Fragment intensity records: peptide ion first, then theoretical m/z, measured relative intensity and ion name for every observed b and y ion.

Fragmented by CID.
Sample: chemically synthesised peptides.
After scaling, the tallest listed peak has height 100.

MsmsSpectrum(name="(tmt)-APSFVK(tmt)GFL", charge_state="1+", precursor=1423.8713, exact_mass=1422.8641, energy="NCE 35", peaks=[
    (485.2921,1,"b3"),
    (632.3605,8,"b4"),
    (693.4497,13,"y4"),
    (731.4290,11,"b5"),
    (792.5181,5,"y5"),
    (939.5865,5,"y6"),
    (1026.6185,2,"y7"),
    (1088.6869,45,"b6"),
    (1123.6713,100,"y8"),
    (1145.7083,21,"b7"),
    (1292.7767,40,"b8")
])

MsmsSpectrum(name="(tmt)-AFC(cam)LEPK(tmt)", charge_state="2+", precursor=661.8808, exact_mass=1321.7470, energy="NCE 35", peaks=[
    (301.2073,17,"b1"),
    (376.2757,10,"y1"),
    (448.2757,12,"b2"),
    (473.3285,100,"y2"),
    (602.3711,8,"y3"),
    (608.3064,20,"b3"),
    (715.4551,10,"y4"),
    (721.3904,18,"b4"),
    (850.4330,75,"b5"),
    (875.4858,15,"y5"),
    (947.4858,2,"b6"),
    (1022.5542,18,"y6")
])

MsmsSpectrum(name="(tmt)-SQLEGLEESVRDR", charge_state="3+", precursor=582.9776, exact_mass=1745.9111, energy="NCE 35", peaks=[
    (175.1190,8,"y1"),
    (273.1613,1,"y4++"),
    (290.1459,3,"y2"),
    (317.2022,13,"b1"),
    (381.1987,13,"y6++"),
    (445.2608,8,"b2"),
    (502.2620,1,"y8++"),
    (530.7727,32,"y9++"),
    (558.3448,7,"b3"),
    (651.8361,2,"y11++"),
    (687.3875,20,"b4"),
    (715.8654,2,"y12++"),
    (729.3935,6,"b11++"),
    (744.4089,24,"b5"),
    (761.3900,1,"y6"),
    (786.9070,100,"b12++"),
    (857.4930,8,"b6"),
    (986.5356,9,"b7"),
    (1115.5781,5,"b8")
])

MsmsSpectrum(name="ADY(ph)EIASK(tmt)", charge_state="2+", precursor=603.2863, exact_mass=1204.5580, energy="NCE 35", peaks=[
    (376.2757,48,"y1"),
    (430.1010,7,"b3"),
    (463.3078,82,"y2"),
    (510.2542,4,"y6++"),
    (534.3448,100,"y3"),
    (559.1436,32,"b4"),
    (567.7677,3,"y7++"),
    (647.4290,19,"y4"),
    (672.2277,52,"b5"),
    (743.2648,45,"b6"),
    (776.4716,5,"y5"),
    (830.2968,18,"b7")
])

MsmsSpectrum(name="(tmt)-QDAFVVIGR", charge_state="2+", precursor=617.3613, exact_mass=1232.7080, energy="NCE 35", peaks=[
    (175.1190,2,"y1"),
    (232.1404,4,"y2"),
    (345.2245,4,"y3"),
    (345.7185,1,"y6++"),
    (358.2288,14,"b1"),
    (444.2929,7,"y4"),
    (473.2557,90,"b2"),
    (543.3613,7,"y5"),
    (544.2928,11,"b3"),
    (690.4297,11,"y6"),
    (691.3613,29,"b4"),
    (761.4669,100,"y7"),
    (790.4297,44,"b5"),
    (876.4938,32,"y8"),
    (889.4981,50,"b6"),
    (1002.5822,17,"b7"),
    (1059.6036,13,"b8")
])